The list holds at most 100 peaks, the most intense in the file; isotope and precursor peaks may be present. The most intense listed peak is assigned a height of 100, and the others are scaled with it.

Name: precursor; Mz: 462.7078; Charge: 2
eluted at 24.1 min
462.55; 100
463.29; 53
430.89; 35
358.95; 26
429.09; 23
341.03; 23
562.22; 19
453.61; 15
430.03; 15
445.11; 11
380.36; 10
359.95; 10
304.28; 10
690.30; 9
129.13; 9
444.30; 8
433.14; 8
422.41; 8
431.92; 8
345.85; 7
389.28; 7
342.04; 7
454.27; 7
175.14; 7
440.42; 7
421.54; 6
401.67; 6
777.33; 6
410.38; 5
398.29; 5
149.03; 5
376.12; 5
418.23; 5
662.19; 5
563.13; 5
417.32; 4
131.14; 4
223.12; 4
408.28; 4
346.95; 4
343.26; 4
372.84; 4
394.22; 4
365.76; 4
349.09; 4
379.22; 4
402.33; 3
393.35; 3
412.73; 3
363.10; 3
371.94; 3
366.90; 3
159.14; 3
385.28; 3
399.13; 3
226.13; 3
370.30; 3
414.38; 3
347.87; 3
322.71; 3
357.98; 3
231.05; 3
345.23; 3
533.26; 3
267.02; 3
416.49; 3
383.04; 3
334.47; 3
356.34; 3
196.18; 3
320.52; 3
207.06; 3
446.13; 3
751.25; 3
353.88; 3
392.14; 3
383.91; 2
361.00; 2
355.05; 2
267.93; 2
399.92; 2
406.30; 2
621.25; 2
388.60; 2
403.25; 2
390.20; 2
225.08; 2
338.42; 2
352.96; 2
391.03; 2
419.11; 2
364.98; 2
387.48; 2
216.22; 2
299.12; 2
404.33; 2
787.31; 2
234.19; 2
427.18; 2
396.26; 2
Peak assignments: y1 = 175.14; a2 = 207.06; y2 = 304.28; b3-H2O = 345.23; b3 = 363.10; y6^2 = 389.28; y3 = 433.14; precursor-H2O^2 = 453.61; y4 = 562.22; y4 13C = 563.13; b5 = 621.25; y5 = 690.30; y6 = 777.33
Call: M(ox)SKEEER
Confidence in the match: 99%
Chemical formula: C35H61N11O16S
Mass error: -0.9 ppm
Share of listed intensity explained: 14%
Backbone bonds with an ion: 6 of 6
From protein: Nuclear factor 1 A-type (Nfia, Q02780)
Protein positions: 71-77
Organism: Mus musculus
Residues the ladder does not order: none

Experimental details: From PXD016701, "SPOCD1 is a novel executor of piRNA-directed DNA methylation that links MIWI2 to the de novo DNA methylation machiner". Sample: Mus musculus. Sample conditions: material: foetal testis; time: embryonic day 16.5; genotype: wild type; treatment: benzonase; extract: anti-HA immunoprecipitation. The proteins were cleaved with trypsin. Spectra were acquired by HCD fragmentation; the instrument was Orbitrap Fusion Lumos. The fragment scans are low resolution (about ±0.5 m/z).